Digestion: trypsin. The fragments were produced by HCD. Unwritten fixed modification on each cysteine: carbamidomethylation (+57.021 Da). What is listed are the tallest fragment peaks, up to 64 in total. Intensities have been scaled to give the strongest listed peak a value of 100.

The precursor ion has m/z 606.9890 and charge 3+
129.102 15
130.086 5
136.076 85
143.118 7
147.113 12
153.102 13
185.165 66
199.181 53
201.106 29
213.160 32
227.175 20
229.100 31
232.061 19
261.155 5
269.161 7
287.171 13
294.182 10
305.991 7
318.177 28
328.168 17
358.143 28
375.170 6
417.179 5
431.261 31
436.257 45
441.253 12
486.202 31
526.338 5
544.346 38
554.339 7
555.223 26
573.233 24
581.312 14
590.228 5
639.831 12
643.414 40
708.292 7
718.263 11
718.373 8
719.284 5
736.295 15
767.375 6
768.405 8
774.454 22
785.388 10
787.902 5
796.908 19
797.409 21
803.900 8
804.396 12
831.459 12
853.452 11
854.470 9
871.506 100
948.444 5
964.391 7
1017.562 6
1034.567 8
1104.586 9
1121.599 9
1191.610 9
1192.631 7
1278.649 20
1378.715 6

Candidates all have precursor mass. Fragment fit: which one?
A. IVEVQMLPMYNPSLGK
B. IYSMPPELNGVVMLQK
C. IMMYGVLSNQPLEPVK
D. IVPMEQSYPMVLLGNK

D
Count of matched b and y ions: 4 for A, 3 for B, 3 for C and 17 for D.

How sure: secure
Fragment matches:
129.102	y1-H2O
130.086	y1-NH3
136.076	imm(Y)
147.113	y1
185.165	a2
199.181	internal LL-CO
201.106	internal PM-CO
213.160	b2
227.175	internal LL
229.100	internal PM
261.155	y2
318.177	y3
328.168	internal VPM
358.143	internal PME
431.261	y4
436.257	y8++
441.253	b4
486.202	internal PMEQ
544.346	y5
554.339	internal PMVLL
573.233	internal PMEQS
643.414	y6
736.295	internal PMEQSY
767.375	b7-H2O
774.454	y7
785.388	b7
803.900	y14++
804.396	y14++ 13C
871.506	y8
948.444	b8
1034.567	y9
1121.599	y10
1378.715	y12